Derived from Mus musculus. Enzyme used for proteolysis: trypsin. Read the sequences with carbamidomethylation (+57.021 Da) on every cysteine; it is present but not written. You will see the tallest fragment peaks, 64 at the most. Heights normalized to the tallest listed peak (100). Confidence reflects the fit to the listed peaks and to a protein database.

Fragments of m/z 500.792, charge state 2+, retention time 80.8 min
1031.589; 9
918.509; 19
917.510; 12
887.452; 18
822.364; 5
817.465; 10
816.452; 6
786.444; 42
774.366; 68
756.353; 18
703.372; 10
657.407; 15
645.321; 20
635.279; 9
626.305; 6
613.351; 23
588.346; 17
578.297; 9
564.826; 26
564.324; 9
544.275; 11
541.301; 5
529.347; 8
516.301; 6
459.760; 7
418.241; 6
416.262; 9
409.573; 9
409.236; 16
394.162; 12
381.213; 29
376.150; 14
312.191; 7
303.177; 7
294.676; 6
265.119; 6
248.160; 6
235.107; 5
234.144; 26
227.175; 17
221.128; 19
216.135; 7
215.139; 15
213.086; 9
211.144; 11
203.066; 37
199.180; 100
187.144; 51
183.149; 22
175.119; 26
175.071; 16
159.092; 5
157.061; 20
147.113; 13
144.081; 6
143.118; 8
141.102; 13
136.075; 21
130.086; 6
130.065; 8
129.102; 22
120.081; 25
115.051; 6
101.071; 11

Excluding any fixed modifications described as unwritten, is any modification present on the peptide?
No, none to report.

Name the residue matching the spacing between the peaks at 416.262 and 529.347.
Observed 113.085, residue mass 113.084, matched to leucine or isoleucine (L/I).

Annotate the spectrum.
101.071 imm(Q) | 175.119 y1 | 187.144 a2 | 215.139 b2 | 303.177 y2 | 416.262 y3 | 529.347 y4 | 657.407 y5 | 786.444 y6

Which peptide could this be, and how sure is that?
TLEQLIQR
P(correct): 99%
Likely also present: LIETYFSK, charge 2, m/z 500.77; its peaks: 147.113 y1 | 227.175 b2 | 234.144 y2 | 381.213 y3 | 544.275 y4 | 645.321 y5 | 774.366 y6 | 887.452 y7